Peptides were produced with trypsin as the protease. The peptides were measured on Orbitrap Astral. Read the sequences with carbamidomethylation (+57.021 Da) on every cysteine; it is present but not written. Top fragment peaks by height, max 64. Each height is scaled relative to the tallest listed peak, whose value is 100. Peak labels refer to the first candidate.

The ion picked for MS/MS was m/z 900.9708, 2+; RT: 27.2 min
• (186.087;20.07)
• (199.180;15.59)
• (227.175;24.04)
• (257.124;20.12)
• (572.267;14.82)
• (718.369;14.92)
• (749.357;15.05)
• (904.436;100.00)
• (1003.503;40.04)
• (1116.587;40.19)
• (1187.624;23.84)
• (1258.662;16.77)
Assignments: {"718.369": "y6", "904.436": "y8", "1003.503": "y9", "1116.587": "y10", "1187.624": "y11", "1258.662": "y12", "227.175": "b2", "199.180": "a2"}
Ranked matches:
- LLNDSAALVGEEAETLR - 90%
Modified residues: none
Molecular formula: C76H129N21O29
Monoisotopic mass: 1799.9265 Da
Error: +0.3 ppm
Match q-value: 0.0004
Measured neutral mass: 1799.927 Da